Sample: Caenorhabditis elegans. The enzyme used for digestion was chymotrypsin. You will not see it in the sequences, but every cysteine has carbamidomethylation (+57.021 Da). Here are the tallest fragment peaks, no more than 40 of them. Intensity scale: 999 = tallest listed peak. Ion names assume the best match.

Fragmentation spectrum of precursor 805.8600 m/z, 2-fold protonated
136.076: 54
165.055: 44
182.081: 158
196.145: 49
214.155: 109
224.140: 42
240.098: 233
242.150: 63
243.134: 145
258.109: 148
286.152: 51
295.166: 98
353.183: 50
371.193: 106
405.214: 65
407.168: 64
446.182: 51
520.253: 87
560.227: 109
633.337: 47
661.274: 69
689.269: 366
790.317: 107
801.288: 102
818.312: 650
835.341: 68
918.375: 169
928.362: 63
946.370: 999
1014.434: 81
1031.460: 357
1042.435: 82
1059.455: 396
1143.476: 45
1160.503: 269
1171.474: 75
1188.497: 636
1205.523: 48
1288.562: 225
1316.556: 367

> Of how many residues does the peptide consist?
Peptide length = 12 residues.

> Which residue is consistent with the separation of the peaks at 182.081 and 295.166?
Between the peaks lies a gap of 113.085, matching leucine or isoleucine (L/I), for which the residue mass is 113.084.

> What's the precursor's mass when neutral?
Evaluating 2 × (m/z − 1.00728) gives 1609.705 Da.

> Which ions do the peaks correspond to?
{"182.081": "y1 +Y", "295.166": "y2 +I", "286.152": "b2 +RE", "446.182": "b3 +C", "560.227": "b4 +N", "689.269": "b5 +E", "818.312": "b6 +E", "946.370": "b7 +Q", "1059.455": "b8 +L", "1188.497": "b9 +E", "1316.556": "b10 +Q", "405.214": "y3-H2O", "801.288": "b6-NH3", "928.362": "b7-H2O", "1042.435": "b8-NH3", "1171.474": "b9-NH3", "661.274": "a5", "790.317": "a6", "918.375": "a7", "1031.460": "a8", "1160.503": "a9", "1288.562": "a10", "214.155": "internal-QL-CO", "240.098": "internal-EQ-H2O", "242.150": "internal-QL", "243.134": "internal-LE", "258.109": "internal-EQ", "353.183": "internal-EQL-H2O", "371.193": "internal-EQL", "136.076": "imm. Y"}

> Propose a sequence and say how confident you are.
RECNEEQLEQIY
How sure: secure

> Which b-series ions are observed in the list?
b2, b3, b4, b5, b6, b7, b8, b9 and b10.